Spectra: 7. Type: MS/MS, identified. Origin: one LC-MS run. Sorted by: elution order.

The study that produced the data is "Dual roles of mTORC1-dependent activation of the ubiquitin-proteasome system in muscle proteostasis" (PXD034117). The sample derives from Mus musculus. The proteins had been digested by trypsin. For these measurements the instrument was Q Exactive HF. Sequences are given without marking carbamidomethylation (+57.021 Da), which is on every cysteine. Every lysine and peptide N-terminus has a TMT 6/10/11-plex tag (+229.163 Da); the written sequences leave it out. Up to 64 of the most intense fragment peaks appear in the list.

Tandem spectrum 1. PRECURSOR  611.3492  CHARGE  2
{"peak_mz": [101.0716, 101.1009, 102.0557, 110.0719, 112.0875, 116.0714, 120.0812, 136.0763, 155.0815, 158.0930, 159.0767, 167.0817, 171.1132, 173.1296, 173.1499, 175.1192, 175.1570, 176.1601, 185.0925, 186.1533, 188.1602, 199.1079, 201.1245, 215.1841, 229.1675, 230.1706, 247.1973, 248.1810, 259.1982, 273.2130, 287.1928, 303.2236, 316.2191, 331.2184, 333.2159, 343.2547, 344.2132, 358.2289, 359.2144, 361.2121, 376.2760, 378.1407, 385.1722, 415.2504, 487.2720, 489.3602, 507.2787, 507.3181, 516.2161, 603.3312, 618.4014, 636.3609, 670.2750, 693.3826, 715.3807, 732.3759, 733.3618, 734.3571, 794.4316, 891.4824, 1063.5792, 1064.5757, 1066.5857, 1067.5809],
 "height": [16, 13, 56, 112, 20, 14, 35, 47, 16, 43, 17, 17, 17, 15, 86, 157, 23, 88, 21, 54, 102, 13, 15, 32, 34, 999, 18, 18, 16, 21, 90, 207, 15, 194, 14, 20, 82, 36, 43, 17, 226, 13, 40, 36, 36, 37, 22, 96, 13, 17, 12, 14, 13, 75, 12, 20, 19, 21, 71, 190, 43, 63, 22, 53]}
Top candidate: TPTGEMK
How sure: 0.99
Theoretical neutral mass: 1220.6841 Da; Bond coverage: 6 of 6; Protein: Myosin light chain 4 (Myl4, P09541); Species: Mus musculus
Marked peaks: 102.0557 -> immonium E; 230.1706 -> intact tag; 303.2236 -> a1+; 331.2184 -> b1+; 376.2760 -> y1+; 385.1722 -> PTGE internal; 507.3181 -> y2+; 516.2161 -> PTGEM internal; 636.3609 -> y3+; 693.3826 -> y4+; 715.3807 -> b5+; 794.4316 -> y5+; 891.4824 -> y6+

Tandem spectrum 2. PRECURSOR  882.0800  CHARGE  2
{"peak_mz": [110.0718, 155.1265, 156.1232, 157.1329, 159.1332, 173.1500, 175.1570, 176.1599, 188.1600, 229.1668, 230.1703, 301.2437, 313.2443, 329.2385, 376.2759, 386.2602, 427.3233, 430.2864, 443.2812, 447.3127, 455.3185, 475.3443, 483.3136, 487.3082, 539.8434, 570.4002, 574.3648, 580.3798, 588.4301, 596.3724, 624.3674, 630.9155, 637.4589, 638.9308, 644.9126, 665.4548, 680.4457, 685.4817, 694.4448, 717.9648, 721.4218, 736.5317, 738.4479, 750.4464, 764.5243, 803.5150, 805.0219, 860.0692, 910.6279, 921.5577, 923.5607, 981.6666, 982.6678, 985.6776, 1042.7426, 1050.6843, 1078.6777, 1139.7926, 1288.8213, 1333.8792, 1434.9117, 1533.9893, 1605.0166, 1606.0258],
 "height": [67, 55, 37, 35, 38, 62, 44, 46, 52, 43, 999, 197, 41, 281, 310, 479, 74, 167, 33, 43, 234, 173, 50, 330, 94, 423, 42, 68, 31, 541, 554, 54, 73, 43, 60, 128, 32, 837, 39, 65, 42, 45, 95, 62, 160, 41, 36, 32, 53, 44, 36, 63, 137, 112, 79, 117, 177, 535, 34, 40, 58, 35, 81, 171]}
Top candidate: VTGHPKPIVK
How sure: 0.99
Theoretical neutral mass: 1762.1438 Da; Bond coverage: 9 of 9; Protein: Titin (Ttn, A2ASS6); Species: Mus musculus
Marked peaks: 110.0718 -> immonium H; 230.1703 -> intact tag; 301.2437 -> a1+; 329.2385 -> b1+; 376.2759 -> y1+; 427.3233 -> PK-CO internal; 430.2864 -> b2+; 455.3185 -> PK internal; 475.3443 -> y2+; 487.3082 -> b3+; 539.8434 -> b6++; 570.4002 -> y6++; 588.4301 -> y3+; 596.3724 -> a4+; 624.3674 -> b4+; 638.9308 -> y7++; 644.9126 -> b8++; 665.4548 -> PKPI internal; 685.4817 -> y4+; 694.4448 -> b9++; 717.9648 -> y9++; 721.4218 -> b5+; 764.5243 -> PKPIV internal; 1042.7426 -> y5+; 1050.6843 -> a6+; 1078.6777 -> b6+; 1139.7926 -> y6+; 1288.8213 -> b8+; 1333.8792 -> y8+; 1434.9117 -> y9+

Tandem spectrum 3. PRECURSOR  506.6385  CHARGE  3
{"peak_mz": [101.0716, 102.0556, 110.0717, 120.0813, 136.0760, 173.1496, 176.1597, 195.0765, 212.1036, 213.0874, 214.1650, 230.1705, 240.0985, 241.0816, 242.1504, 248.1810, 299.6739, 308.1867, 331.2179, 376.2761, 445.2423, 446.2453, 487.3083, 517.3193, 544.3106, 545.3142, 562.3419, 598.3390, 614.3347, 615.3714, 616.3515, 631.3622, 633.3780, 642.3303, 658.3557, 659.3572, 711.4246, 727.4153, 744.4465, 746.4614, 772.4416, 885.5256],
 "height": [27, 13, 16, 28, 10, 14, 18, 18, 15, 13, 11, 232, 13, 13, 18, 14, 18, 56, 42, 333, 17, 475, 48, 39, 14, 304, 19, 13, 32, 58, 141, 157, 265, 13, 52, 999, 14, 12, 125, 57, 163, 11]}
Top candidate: TDVNILQEK
How sure: 0.99
Theoretical neutral mass: 1516.8867 Da; Bond coverage: 7 of 8; Protein: Dystrophin (Dmd, P11531); Species: Mus musculus
Marked peaks: 101.0716 -> immonium Q; 102.0556 -> immonium E; 230.1705 -> intact tag; 242.1504 -> LQ internal; 308.1867 -> y3-H2O++; 331.2179 -> b1+; 376.2761 -> y1+; 446.2453 -> b2+; 487.3083 -> y2-H2O+; 517.3193 -> a3+; 545.3142 -> b3+; 615.3714 -> y3-H2O+; 616.3515 -> y3-NH3+; 631.3622 -> a4+; 633.3780 -> y3+; 642.3303 -> b4-NH3+; 659.3572 -> b4+; 744.4465 -> a5+; 746.4614 -> y4+; 772.4416 -> b5+; 885.5256 -> b6+

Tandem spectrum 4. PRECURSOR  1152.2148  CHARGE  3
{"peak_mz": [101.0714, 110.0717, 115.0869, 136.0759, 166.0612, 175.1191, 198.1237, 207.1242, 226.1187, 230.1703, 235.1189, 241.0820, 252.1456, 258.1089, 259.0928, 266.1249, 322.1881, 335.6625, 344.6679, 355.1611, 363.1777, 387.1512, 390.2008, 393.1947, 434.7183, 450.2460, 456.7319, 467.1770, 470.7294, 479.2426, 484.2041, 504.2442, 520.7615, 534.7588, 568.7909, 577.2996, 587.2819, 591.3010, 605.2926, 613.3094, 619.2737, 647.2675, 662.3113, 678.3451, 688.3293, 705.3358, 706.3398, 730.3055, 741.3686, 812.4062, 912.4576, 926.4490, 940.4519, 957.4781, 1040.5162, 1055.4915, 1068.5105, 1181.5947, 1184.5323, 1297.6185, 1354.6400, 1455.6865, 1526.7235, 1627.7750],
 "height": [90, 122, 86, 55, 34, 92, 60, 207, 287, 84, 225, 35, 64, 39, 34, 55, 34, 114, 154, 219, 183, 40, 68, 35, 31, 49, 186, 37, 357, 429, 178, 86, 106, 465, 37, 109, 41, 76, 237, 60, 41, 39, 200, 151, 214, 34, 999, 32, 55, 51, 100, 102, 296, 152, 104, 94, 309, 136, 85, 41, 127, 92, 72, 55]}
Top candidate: CNTTPHQIPQEEYTATGLEENAQYQFR
How sure: 0.99
Theoretical neutral mass: 3453.6098 Da; Bond coverage: 21 of 26; Protein: Titin (Ttn, A2ASS6); Species: Mus musculus
Marked peaks: 101.0714 -> immonium Q; 110.0717 -> immonium H; 136.0759 -> immonium Y; 175.1191 -> y1+; 198.1237 -> PQ-CO internal; 207.1242 -> PH-CO internal; 226.1187 -> PQ internal; 230.1703 -> intact tag; 235.1189 -> PH internal; 241.0820 -> EE-H2O internal; 258.1089 -> QE internal; 259.0928 -> EE internal; 266.1249 -> HQ internal; 322.1881 -> y2+; 355.1611 -> PQE internal; 363.1777 -> PHQ internal; 387.1512 -> QEE internal; 390.2008 -> b1+; 450.2460 -> y3+; 470.7294 -> b6++; 484.2041 -> PQEE internal; 504.2442 -> b2+; 534.7588 -> b7++; 577.2996 -> a3+; 587.2819 -> b3-H2O+; 591.3010 -> b8++; 605.2926 -> b3+; 613.3094 -> y4+; 647.2675 -> PQEEY internal; 678.3451 -> a4+; 688.3293 -> b4-H2O+; 706.3398 -> b4+; 741.3686 -> y5+; 812.4062 -> y6+; 912.4576 -> a6+; 926.4490 -> y7+; 940.4519 -> b6+; 1040.5162 -> a7+; 1055.4915 -> y8+; 1068.5105 -> b7+; 1181.5947 -> b8+; 1184.5323 -> y9+; 1297.6185 -> y10+; 1354.6400 -> y11+; 1455.6865 -> y12+; 1526.7235 -> y13+; 1627.7750 -> y14+

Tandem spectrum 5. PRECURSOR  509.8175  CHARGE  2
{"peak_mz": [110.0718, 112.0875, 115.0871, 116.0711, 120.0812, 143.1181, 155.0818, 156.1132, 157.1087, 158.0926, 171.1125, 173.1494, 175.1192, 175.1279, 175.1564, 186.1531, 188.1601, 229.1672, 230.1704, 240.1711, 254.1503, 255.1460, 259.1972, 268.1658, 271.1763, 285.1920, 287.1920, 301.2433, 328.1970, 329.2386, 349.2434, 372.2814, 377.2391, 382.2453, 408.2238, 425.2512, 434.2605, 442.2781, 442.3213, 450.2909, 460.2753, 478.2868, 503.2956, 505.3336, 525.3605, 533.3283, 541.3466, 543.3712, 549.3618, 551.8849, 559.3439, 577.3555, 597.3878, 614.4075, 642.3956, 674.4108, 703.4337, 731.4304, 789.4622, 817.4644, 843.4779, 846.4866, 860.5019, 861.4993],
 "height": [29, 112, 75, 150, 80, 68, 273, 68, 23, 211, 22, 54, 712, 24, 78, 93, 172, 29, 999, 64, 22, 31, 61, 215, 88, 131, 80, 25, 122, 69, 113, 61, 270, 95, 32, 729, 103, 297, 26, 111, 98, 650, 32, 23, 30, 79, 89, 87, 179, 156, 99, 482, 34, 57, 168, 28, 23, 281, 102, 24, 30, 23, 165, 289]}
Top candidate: FTVPGLR
How sure: 0.99
Theoretical neutral mass: 1017.6174 Da; Bond coverage: 6 of 6; Protein: Myomesin-3 (Myom3, A2ABU4); Species: Mus musculus
Marked peaks: 112.0875 -> immonium R-NH3; 120.0812 -> immonium F; 143.1181 -> GL-CO internal; 155.0818 -> PG internal; 157.1087 -> y1-H2O+; 158.0926 -> y1-NH3+; 171.1125 -> GL internal; 175.1192 -> y1+; 230.1704 -> intact tag; 254.1503 -> VPG internal; 268.1658 -> PGL internal; 271.1763 -> y5++; 328.1970 -> y3-NH3+; 349.2434 -> a1+; 377.2391 -> b1+; 425.2512 -> y4-NH3+; 442.2781 -> y4+; 450.2909 -> a2+; 460.2753 -> b2-H2O+; 478.2868 -> b2+; 541.3466 -> y5+; 549.3618 -> a3+; 559.3439 -> b3-H2O+; 577.3555 -> b3+; 642.3956 -> y6+; 674.4108 -> b4+; 703.4337 -> a5+; 731.4304 -> b5+

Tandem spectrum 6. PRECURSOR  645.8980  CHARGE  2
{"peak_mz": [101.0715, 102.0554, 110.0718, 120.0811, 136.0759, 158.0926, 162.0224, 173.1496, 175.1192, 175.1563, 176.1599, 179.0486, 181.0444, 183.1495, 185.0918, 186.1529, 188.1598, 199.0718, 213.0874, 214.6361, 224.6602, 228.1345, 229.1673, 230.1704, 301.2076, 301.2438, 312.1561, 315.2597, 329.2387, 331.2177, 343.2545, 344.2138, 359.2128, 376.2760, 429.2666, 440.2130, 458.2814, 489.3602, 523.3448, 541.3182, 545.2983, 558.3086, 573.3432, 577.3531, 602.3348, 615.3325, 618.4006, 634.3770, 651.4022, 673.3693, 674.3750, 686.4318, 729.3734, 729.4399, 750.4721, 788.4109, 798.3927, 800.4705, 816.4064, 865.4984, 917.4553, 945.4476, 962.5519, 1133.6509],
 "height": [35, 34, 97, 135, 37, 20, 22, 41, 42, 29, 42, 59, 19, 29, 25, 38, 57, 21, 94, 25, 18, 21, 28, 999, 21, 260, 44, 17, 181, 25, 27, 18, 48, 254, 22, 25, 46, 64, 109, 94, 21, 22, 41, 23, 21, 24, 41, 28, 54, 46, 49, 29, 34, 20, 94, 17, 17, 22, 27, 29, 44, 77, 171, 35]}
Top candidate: VPDVQFK
How sure: 0.99
Theoretical neutral mass: 1289.7749 Da; Bond coverage: 6 of 6; Protein: AHNAK nucleoprotein (Ahnak, E9Q616); Species: Mus musculus
Marked peaks: 101.0715 -> immonium Q; 120.0811 -> immonium F; 230.1704 -> intact tag; 301.2438 -> a1+; 312.1561 -> PDV internal; 329.2387 -> b1+; 376.2760 -> y1+; 440.2130 -> PDVQ internal; 523.3448 -> y2+; 541.3182 -> b3+; 634.3770 -> y3-NH3+; 651.4022 -> y3+; 750.4721 -> y4+; 865.4984 -> y5+; 962.5519 -> y6+

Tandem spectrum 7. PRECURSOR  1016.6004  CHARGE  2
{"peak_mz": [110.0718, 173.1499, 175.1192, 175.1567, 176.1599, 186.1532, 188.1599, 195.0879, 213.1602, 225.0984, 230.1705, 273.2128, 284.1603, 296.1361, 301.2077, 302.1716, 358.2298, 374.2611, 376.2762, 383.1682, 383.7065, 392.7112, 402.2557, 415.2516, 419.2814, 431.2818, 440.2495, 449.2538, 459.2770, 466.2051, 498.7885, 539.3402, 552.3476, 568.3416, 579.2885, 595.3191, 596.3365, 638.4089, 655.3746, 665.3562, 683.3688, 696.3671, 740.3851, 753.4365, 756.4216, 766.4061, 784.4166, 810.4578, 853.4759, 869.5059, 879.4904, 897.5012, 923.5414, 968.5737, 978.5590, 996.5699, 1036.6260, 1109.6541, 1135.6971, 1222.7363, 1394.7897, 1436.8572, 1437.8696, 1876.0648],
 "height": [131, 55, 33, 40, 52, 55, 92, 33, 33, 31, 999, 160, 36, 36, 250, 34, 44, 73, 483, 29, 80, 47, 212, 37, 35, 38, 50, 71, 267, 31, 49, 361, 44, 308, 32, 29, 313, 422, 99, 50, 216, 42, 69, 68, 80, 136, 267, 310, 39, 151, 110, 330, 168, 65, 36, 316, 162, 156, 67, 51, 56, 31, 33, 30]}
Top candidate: ATGHSTLVLIGDVYK
How sure: 0.99
Theoretical neutral mass: 2031.1770 Da; Bond coverage: 14 of 14; Protein: Myomesin-1 (Myom1, Q62234); Species: Mus musculus
Marked peaks: 110.0718 -> immonium H; 195.0879 -> GH internal; 213.1602 -> LV internal; 225.0984 -> HS internal; 230.1705 -> intact tag; 273.2128 -> a1+; 284.1603 -> STL-H2O internal; 296.1361 -> TGH internal; 301.2077 -> b1+; 302.1716 -> STL internal; 374.2611 -> a2+; 376.2762 -> y1+; 383.1682 -> TGHS internal; 402.2557 -> b2+; 431.2818 -> a3+; 440.2495 -> b7-H2O++; 449.2538 -> b7++; 459.2770 -> b3+; 498.7885 -> b8++; 539.3402 -> y2+; 568.3416 -> a4+; 596.3365 -> b4+; 638.4089 -> y3+; 655.3746 -> a5+; 665.3562 -> b5-H2O+; 683.3688 -> b5+; 753.4365 -> y4+; 756.4216 -> a6+; 766.4061 -> b6-H2O+; 784.4166 -> b6+; 810.4578 -> y5+; 869.5059 -> a7+; 879.4904 -> b7-H2O+; 897.5012 -> b7+; 923.5414 -> y6+; 968.5737 -> a8+; 978.5590 -> b8-H2O+; 996.5699 -> b8+; 1036.6260 -> y7+; 1109.6541 -> b9+; 1135.6971 -> y8+; 1222.7363 -> b10+; 1394.7897 -> b12+; 1436.8572 -> y11+; 1437.8696 -> y11+ isotope